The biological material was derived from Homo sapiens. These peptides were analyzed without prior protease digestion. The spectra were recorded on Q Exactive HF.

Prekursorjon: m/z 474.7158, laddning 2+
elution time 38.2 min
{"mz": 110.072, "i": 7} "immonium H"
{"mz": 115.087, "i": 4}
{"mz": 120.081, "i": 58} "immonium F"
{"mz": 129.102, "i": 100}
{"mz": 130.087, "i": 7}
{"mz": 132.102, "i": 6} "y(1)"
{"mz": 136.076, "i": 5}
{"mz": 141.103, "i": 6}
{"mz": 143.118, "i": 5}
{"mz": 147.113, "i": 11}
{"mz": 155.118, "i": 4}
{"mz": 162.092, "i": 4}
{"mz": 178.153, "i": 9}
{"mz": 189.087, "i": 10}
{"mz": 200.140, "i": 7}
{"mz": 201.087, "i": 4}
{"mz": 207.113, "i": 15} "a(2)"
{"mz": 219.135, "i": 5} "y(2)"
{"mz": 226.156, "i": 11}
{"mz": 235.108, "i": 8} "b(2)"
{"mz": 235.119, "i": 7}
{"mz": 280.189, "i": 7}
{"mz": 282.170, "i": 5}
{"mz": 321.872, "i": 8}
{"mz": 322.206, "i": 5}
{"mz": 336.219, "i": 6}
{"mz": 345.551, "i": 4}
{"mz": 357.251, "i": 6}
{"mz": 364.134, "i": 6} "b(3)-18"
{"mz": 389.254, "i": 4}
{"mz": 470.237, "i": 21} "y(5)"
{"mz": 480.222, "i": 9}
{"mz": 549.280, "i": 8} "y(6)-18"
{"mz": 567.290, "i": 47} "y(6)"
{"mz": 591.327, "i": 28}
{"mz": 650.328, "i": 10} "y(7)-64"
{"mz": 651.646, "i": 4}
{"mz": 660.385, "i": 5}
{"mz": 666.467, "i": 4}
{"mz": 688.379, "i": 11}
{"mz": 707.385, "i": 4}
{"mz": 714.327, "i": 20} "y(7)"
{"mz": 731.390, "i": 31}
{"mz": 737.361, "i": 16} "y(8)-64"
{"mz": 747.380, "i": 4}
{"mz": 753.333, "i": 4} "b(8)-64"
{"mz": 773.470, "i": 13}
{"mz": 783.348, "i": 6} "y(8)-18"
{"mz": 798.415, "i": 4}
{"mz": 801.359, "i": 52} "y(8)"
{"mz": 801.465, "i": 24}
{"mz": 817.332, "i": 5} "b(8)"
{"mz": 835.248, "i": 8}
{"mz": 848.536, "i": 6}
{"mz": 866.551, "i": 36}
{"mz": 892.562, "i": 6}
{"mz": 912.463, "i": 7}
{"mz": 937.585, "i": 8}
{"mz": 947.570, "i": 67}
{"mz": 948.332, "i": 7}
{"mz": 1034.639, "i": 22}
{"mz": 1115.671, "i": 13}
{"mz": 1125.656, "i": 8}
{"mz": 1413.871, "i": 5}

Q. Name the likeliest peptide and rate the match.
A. FSM[Oxidation]PHGGSL
Certainty: 99%
Lower-ranked matches: none close

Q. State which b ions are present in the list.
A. b2 and b8.

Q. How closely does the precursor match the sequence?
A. m/z calculated: 474.7158. Resulting error: -0.1 ppm.

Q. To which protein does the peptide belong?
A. POU domain, class 4, transcription factor 2 (POU4F2, Q12837), residues 12 to 20.

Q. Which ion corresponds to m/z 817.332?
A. You are looking at b(8) at m/z 817.332, which corresponds to the first 8 residues (FSMPHGGS), charge 1+.